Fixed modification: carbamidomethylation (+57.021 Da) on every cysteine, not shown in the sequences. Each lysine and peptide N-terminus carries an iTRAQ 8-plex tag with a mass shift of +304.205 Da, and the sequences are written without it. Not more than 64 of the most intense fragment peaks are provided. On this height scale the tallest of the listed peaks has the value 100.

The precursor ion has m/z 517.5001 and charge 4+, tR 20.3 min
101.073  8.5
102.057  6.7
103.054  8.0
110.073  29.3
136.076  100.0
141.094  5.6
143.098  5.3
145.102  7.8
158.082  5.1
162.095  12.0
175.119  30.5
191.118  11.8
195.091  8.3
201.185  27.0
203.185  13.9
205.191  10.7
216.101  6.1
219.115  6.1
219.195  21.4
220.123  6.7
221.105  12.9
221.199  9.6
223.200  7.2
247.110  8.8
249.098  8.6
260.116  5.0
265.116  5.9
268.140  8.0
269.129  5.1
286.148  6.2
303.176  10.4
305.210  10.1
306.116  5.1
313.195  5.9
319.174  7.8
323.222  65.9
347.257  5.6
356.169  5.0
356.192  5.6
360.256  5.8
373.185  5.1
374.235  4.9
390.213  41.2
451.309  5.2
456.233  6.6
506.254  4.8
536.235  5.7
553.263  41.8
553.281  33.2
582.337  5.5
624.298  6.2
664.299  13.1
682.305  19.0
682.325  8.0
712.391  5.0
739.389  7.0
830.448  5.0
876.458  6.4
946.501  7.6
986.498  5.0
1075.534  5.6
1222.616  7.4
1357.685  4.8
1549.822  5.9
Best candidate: FAQHGTFEYEYSQR
P(correct): 0.99
Formula: C87[13C]7H131N24[15N]O28 | Calculated mass: 2065.9801 Da | Cleavages seen: 7 of 13 | From protein: RRM domain-containing protein (SFPQ, A0ABI7ZG06) | Position in protein: 474-487 | Protein's organism: Felis catus | Neutral mass: 2065.971 Da | Residues the ladder does not order: F1-T6, F7-E8
Explained peaks: y1 at 175.119; y2 at 303.176; y3 at 390.213; y4 at 553.281; y5 at 682.325; b6 at 946.501; b8 at 1222.616; y2-NH3 at 286.148; y3-NH3 at 373.185; y4-H2O++ at 268.140; y5-H2O at 664.299; immonium E at 102.057; immonium H at 110.073; immonium Y at 136.076

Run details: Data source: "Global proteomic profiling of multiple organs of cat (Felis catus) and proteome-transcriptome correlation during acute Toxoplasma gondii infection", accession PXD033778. The sample under study is from Felis catus. The sample: time: 7 days post-infection. Protease used: trypsin. Mass spectrometer: TripleTOF 5600.